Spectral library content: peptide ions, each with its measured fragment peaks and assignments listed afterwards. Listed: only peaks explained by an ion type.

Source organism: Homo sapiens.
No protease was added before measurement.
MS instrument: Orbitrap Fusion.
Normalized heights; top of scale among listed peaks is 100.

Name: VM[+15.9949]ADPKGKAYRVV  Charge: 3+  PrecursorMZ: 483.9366
BEGIN PEAKS
- 1449.7885 / 100.0 <precursor>
- 1017.6228 / 27.9 <y9>
- 792.4740 / 13.7 <y7>
- 1286.7236 / 4.5 <y12-64>
- 1350.7208 / 4.2 <y12>
- 607.3561 / 3.5 <y5>
- 433.1754 / 3.4 <b4>
- 920.5688 / 3.1 <y8>
- 247.1111 / 1.8 <b2>
- 735.4519 / 1.2 <y6>
- 536.3203 / 1.2 <y4>
- 369.1765 / 1.0 <b4-64>
END PEAKS
Confidence in the match: confident, 99%

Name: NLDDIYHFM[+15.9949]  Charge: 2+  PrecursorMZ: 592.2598
BEGIN PEAKS
- 956.3817 / 100.0 <y7>
- 1183.5093 / 92.6 <precursor>
- 200.1393 / 36.5 <a2>
- 86.0947 / 24.1 <immonium L/I>
- 110.0710 / 18.1 <immonium H>
- 228.1341 / 17.7 <b2>
- 613.2457 / 17.4 <y4>
- 841.3553 / 12.9 <y6>
- 120.0804 / 11.9 <immonium F>
- 136.0753 / 11.3 <immonium Y>
- 450.1812 / 10.1 <y3>
- 726.3285 / 6.5 <y5>
- 301.1299 / 5.4 <int(YH)>
- 313.1211 / 5.1 <y2>
- 285.1337 / 4.5 <int(HF)>
- 88.0393 / 4.2 <immonium D>
- 892.3883 / 4.1 <y7-64>
- 535.2391 / 4.1 <y8^2>
END PEAKS
Confidence in the match: confident, 99%

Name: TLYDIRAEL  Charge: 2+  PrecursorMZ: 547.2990
BEGIN PEAKS
- 879.4674 / 100.0 <y7>
- 187.1462 / 44.5 <a2>
- 601.3749 / 32.7 <y5>
- 716.4025 / 20.5 <y6>
- 215.1413 / 17.4 <b2>
- 86.0970 / 16.6 <immonium L/I>
- 962.5065 / 11.8 <b8>
- 136.0770 / 8.0 <immonium Y>
- 488.2865 / 5.7 <y4>
END PEAKS
Confidence in the match: confident, 99%

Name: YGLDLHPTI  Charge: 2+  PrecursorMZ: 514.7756
BEGIN PEAKS
- 1028.5420 / 100.0 <precursor>
- 136.0757 / 25.9 <immonium Y>
- 865.4773 / 12.2 <y8>
- 86.0965 / 10.8 <immonium L/I>
- 110.0714 / 7.2 <immonium H>
- 695.3722 / 6.3 <y6>
- 808.4564 / 6.0 <y7>
- 221.0924 / 4.8 <b2>
- 330.2028 / 4.4 <y3>
- 366.1775 / 3.1 <int(DLH)>
- 699.3456 / 2.6 <b6>
- 580.3459 / 2.6 <y5>
- 132.1019 / 1.8 <y1>
- 199.1079 / 1.8 <int(PT)>
- 449.2537 / 1.7 <y4-18>
- 193.0974 / 1.7 <a2>
- 467.2621 / 1.7 <y4>
- 479.2616 / 1.6 <int(LDLH)>
- 171.1131 / 1.6 <int(GL)>
- 286.1401 / 1.6 <int(GLD)>
- 449.2031 / 1.2 <b4>
- 251.1505 / 1.2 <int(LH)>
- 233.1498 / 1.2 <y2>
- 334.1761 / 1.1 <b3>
END PEAKS
Confidence in the match: confident, 99%

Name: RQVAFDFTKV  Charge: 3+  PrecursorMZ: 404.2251
BEGIN PEAKS
- 455.2727 / 100.0 <b4>
- 120.0807 / 78.6 <immonium F>
- 384.2357 / 64.0 <b3>
- 756.3928 / 57.1 <y6>
- 609.3246 / 52.4 <y5>
- 356.2405 / 40.9 <a3>
- 285.1671 / 33.6 <b2>
- 494.2976 / 31.5 <y4>
- 427.2780 / 27.1 <a4>
- 717.3680 / 20.3 <b6>
- 602.3416 / 16.6 <b5>
- 263.1028 / 15.4 <int(FD)>
- 235.1078 / 14.9 <int(FD-28)>
- 347.2291 / 14.8 <y3>
- 246.1813 / 13.1 <y2>
- 230.1501 / 11.9 <int(TK)>
- 574.3468 / 7.9 <a5>
- 738.3816 / 7.4 <y6-18>
- 257.1723 / 6.7 <a2>
- 268.1405 / 6.0 <b2-17>
- 827.4300 / 4.3 <y7>
- 591.3149 / 4.2 <y5-18>
- 229.1548 / 3.9 <y2-17>
- 965.4836 / 3.4 <b8>
- 212.1397 / 3.3 <int(TK-18)>
- 118.0861 / 3.1 <y1>
- 334.1404 / 2.3 <int(AFD)>
- 476.2863 / 2.1 <y4-18>
END PEAKS
Confidence in the match: confident, 99%